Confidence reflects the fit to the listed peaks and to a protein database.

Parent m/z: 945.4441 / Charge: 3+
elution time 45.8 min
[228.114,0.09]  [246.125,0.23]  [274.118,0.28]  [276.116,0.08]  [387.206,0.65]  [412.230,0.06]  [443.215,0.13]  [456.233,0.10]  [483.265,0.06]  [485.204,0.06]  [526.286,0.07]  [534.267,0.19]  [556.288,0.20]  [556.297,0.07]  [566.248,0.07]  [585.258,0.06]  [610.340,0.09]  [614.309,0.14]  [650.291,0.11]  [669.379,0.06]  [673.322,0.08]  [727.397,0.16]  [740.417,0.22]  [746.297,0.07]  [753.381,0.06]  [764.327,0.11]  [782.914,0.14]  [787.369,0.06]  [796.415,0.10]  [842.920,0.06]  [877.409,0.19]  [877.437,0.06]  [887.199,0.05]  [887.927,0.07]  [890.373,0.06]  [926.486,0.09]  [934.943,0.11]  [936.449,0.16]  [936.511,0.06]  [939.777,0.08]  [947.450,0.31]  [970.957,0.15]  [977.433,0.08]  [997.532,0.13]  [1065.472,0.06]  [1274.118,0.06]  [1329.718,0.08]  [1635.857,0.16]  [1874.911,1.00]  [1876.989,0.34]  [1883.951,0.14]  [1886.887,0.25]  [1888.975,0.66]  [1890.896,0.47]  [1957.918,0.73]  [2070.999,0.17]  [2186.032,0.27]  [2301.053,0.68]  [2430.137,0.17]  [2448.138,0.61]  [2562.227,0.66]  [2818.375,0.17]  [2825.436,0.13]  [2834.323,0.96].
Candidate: C[Carbamidomethyl]ILFDDIADSAGTLC[Carbamidomethyl]NAAQALMAHGAK - 99%
Formula: C119H192N34O40S3
Error: -3.3 ppm
Cleavages seen: 14 of 26
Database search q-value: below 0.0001
Protein: Ribose-phosphate pyrophosphokinase (prs, B8GZV1)
Position in protein: 214-240
Taxon: Caulobacter vibrioides
Order not shown by the fragments: C1-I2, D9-S10, A11-A17, Q19-A20, H24-K27
Fragment matches:
246.125: a2
274.118: b2
387.206: b3
412.230: y4
483.265: y5
534.267: b4
614.309: y6
727.397: y7
764.327: b6
842.920: y17 2+
877.409: b7
877.437: y18-H2O 2+
926.486: y9
934.943: y19-H2O 2+
939.777: p-NH3 3+
970.957: y20-NH3 2+
997.532: y10
1886.887: y19
1957.918: y20
2070.999: y21
2186.032: y22
2301.053: y23
2430.137: y24-H2O
2448.138: y24
2834.323: p

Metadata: This one is from Caulobacter vibrioides NA1000. Experimental condition: strain: NA1000; material: whole cells. Proteolytic enzyme: trypsin. Spectrometer: timsTOF Pro.